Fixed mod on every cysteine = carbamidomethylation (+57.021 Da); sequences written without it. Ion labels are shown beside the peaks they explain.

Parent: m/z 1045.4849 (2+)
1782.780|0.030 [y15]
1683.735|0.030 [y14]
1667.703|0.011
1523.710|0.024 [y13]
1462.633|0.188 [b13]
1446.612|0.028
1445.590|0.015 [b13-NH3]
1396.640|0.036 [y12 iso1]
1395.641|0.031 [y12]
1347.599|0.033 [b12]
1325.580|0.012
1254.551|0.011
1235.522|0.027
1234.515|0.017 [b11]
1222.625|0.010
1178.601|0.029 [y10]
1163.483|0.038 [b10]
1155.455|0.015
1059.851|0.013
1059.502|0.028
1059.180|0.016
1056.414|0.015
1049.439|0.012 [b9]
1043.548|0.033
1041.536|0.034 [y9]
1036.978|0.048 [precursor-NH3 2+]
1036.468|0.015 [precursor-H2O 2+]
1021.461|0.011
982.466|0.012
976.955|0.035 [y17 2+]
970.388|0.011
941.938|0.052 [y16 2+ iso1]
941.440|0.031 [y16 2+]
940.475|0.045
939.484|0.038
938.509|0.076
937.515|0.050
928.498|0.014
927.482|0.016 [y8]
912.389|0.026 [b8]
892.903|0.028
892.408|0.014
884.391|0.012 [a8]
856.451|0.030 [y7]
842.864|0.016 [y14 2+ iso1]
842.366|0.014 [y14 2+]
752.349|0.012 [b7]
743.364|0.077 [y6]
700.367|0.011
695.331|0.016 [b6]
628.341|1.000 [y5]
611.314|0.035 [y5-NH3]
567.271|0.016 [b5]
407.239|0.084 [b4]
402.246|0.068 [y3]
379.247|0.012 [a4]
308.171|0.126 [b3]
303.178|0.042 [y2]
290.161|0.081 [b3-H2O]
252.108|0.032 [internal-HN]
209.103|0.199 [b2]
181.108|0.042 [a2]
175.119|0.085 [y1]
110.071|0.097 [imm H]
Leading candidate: HAVVCQGCHNAIDPEVQR (prob. 99%)
Modifications: only the fixed ones; Elemental formula: C85H136N30O28S2; Intensity explained: 84%; Cleavages seen: 16 of 17; From protein: Testin (TES, Q9UGI8); Observed mass: 2088.955 Da

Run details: The sample analysed here came from Homo sapiens. Experimental condition: run type: fraction series; strain: MHCC97H; material: cells; health: hepatocellular carcinoma; method: Q Exactive, data-dependent LC-MS/MS. The fragmentation method was HCD.